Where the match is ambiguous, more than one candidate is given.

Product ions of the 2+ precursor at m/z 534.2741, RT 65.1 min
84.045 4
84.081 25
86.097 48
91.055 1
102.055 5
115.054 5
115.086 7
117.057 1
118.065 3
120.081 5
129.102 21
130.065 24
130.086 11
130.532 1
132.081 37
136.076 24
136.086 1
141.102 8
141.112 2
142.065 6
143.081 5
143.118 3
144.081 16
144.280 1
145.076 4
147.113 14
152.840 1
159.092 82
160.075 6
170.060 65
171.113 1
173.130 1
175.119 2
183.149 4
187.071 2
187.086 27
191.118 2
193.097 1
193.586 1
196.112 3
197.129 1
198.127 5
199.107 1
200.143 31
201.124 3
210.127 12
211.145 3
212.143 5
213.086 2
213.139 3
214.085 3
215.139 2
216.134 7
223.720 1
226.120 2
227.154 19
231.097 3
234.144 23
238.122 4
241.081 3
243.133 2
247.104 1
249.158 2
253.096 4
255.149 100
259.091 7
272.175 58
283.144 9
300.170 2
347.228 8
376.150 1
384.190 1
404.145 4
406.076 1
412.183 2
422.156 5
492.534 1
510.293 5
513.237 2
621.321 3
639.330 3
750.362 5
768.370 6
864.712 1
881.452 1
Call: WLEEYLSK 50% / WIEEYLSK 50%
Explained peaks, assuming the first:
ion	m/z
imm(W)	159.092
a2	272.175
imm(L/I)	86.097
imm(K-NH3)	84.081
imm(Y)	136.076
y2	234.144
y1-H2O	129.102
y1	147.113
y1-NH3	130.086
y3	347.228
y2-H2O	216.134
y6	768.370
y4	510.293
y6-H2O	750.362
int. EEY	422.156
imm(E)	102.055
int. EEY-H2O	404.145
imm(E-H2O)	84.045
y5-H2O	621.321
y5	639.330
b2	300.170
y7	881.452

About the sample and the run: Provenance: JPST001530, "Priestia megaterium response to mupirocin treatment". Material from Priestia megaterium NBRC 15308 = ATCC 14581 was analysed. Sample conditions: strain: NBRC 15308 (ATCC 14581). Digestion protease: trypsin. Acquired on Q Exactive.